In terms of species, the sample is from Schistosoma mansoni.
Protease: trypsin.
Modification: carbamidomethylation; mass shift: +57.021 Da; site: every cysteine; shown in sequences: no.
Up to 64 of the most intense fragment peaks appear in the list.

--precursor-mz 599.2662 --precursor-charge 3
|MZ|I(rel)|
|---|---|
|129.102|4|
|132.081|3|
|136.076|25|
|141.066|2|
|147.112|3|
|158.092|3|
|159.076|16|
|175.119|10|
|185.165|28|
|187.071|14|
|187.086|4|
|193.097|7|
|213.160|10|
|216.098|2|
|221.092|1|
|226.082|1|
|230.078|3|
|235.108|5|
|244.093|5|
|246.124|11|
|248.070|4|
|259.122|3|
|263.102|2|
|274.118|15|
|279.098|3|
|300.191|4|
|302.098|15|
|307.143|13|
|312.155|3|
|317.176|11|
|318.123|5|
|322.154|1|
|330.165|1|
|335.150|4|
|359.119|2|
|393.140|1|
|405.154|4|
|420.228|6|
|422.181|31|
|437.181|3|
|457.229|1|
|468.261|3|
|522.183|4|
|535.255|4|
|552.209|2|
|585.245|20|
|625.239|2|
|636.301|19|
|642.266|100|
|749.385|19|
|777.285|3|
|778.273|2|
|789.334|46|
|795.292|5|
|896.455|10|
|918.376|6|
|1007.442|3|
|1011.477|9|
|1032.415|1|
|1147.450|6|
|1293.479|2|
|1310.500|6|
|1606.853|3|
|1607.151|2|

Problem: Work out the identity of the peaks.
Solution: 175.119: y1 +R, 335.150: y2 +C, 422.181: y3 +S, 585.245: y4 +Y, 642.266: y5 +G, 789.334: y6 +F, 918.376: y7 +E, 1032.415: y8 +N, 1147.450: y9 +D, 1310.500: y10 +Y, 213.160: b2 +LV, 300.191: b3 +S, 1007.442: b8, 158.092: y1-NH3, 318.123: y2-NH3, 405.154: y3-NH3, 625.239: y5-NH3, 1293.479: y10-NH3, 468.261: b4-H2O, 185.165: a2, 193.097: int GY-CO, 216.098: int NE-CO, 221.092: int GY, 226.082: int NE-H2O, 230.078: int DN, 244.093: int NE, 246.124: int SW-CO, 248.070: int SC, 274.118: int SW, 279.098: int YD, 359.119: int DNE, 393.140: int YDN, 437.181: int SWY, 522.183: int YDNE, 552.209: int SWYD, 136.076: immonium Y

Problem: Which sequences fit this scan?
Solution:
#1 LVSWYDNEFGYSCR (high)